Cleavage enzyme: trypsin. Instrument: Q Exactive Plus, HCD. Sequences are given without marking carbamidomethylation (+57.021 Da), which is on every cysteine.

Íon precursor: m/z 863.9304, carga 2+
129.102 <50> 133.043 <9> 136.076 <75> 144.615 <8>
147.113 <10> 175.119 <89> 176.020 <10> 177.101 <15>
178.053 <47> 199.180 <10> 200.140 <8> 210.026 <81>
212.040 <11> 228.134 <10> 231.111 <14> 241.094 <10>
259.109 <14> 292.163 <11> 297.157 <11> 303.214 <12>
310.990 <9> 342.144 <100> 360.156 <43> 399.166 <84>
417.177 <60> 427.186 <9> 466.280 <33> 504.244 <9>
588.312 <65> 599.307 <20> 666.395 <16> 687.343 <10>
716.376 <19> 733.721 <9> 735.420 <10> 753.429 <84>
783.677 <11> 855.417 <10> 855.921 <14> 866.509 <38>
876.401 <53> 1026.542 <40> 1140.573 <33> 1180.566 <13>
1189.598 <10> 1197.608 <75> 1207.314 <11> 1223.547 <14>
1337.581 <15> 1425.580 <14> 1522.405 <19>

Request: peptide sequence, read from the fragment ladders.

At charge 2+, a precursor m/z of 863.9304 gives a neutral mass of 1725.846 Da.

Stepping through the y ions from the C-terminus, beginning from water plus a proton (19.018):
y1 175.119: +156.101 = R
y2 303.214: +128.095 = K
y3 466.280: +163.066 = Y
y5 666.395: +200.115 = a gap consistent with L/I + S, or T + V
y6 753.429: +87.034 = S
y7 866.509: +113.080 = L/I
y8 1026.542: +160.033 = C(+57.02)
y9 1140.573: +114.031 = N
y10 1197.608: +57.035 = G
Step from the last y ion to MH+: 529.25 = a gap that this step does not resolve

b ions in order from the N-terminus, measured from a proton (1.007):
b2 259.109: +258.102 = possibly E + E
b3 360.156: +101.047 = T
b4 417.177: +57.021 = G

From b 417.177, y 1197.608 and the neutral mass: 113.08 = L/I

Together the steps give <gap 258.102>TGLGNCLS<gap 200.115>YKR, with each open stretch written as its mass. Mass does not tell L from I, so L stands for either.

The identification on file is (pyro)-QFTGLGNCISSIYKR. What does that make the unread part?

The gap of 258.102 is (pyro)-QF, calculated 258.100.
The gap of 200.115 is SI, calculated 200.116.
Its calculated mass is 1725.851 Da, and the precursor gives 1725.846.

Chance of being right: 0.99
Marked peaks:
133.043	immonium C(cam)
136.076	immonium Y
175.119	y1
228.134	internal GLG
231.111	a2
241.094	b2-H2O
259.109	b2
292.163	internal YK
303.214	y2
342.144	b3-H2O
360.156	b3
399.166	b4-H2O
417.177	b4
466.280	y3
599.307	y10^2+
666.395	y5
735.420	y6-H2O
753.429	y6
855.417	prec-NH3^2+
855.921	prec-NH3^2+ 13C
866.509	y7
1026.542	y8
1140.573	y9
1197.608	y10